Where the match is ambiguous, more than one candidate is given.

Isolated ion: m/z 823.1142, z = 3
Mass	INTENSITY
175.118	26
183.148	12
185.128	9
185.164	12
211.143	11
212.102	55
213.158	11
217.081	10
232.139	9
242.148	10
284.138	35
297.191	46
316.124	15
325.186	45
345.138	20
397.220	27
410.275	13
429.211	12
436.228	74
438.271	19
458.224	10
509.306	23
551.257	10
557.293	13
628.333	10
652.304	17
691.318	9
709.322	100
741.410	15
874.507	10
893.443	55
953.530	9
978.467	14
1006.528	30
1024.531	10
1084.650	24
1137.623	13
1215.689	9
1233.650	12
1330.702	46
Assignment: LVSEQIAPWLPGGLLALGTDGFGR
Match confidence: 0.99
Close rivals: -
Precursor mass error: -2.6 ppm
Cleavages seen: 14 of 23
Protein match: Pyruvate dehydrogenase E1 component (pdhA, A0A0K2GIK6)
Ion assignments: {"y1": 175.12, "y2": 232.14, "y4": 436.23, "y5": 551.26, "y6": 652.30, "y7": 709.32, "y9": 893.44, "y10": 1006.53, "y13": 1233.65, "y14": 1330.70, "b2": 213.16, "b5": 557.29, "b7": 741.41, "b9": 1024.53, "b10": 1137.62, "y7-H2O": 691.32, "a2": 185.16, "internal LP-CO": 183.15, "internal IA": 185.13, "internal LP": 211.14, "internal PGG": 212.10, "internal SE": 217.08, "internal QI": 242.15, "internal PW": 284.14, "internal LPGG": 325.19, "internal SEQ": 345.14, "internal PWL": 397.22, "internal PGGLL": 438.27, "internal SEQI": 458.22, "internal PGGLLA": 509.31}

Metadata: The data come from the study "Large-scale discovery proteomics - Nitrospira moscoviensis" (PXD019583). The sample comes from Nitrospira moscoviensis. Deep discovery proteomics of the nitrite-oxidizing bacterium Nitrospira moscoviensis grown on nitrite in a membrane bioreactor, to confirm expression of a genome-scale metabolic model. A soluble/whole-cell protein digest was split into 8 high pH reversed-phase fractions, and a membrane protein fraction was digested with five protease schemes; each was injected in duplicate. Sample details: run type: fraction series; strain: M-1; genome: NZ_CP011801.1; material: cells; medium: NOB mineral salts medium with nitrite; setting: membrane bioreactor, steady state; extract: soluble protein fraction, high pH reversed-phase fractionated; fraction: high pH fraction 8. Proteolytic enzyme: trypsin. Instrument for these spectra: Q Exactive.